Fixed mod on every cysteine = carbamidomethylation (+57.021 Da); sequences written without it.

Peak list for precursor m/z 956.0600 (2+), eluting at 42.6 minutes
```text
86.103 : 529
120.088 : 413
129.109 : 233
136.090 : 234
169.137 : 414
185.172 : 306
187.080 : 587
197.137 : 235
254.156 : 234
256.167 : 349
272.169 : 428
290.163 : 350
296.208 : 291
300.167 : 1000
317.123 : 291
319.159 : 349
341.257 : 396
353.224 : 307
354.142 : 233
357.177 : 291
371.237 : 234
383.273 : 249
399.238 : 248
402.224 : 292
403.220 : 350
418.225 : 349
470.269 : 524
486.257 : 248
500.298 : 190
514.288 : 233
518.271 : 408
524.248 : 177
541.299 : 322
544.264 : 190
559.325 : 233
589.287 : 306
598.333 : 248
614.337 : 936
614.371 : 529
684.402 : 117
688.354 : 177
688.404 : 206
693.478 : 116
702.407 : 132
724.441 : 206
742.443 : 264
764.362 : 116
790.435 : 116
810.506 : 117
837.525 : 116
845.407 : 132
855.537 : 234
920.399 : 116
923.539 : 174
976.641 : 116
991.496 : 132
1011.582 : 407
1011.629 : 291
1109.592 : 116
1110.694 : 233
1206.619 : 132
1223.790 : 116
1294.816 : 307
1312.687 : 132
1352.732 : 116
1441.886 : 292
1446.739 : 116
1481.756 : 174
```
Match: DALVAFALVGVLKPVVGDK - almost certain
Modified residues: none
Theoretical neutral mass: 1910.1241 Da
Explained intensity: 18%
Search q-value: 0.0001
Precursor neutral mass: 1910.105 Da
Peaks accounted for: 319.159: y3; 418.225: y4; 470.269: b5; 688.354: b7; 724.441: y7-H2O; 742.443: y7; 837.525: y8-H2O; 855.537: y8; 1011.629: y10; 1110.694: y11; 1223.790: y12; 1294.816: y13; 1441.886: y14

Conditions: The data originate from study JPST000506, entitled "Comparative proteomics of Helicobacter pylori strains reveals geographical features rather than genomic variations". Conditions of this sample: organism: Helicobacter pylori. Digestion: trypsin.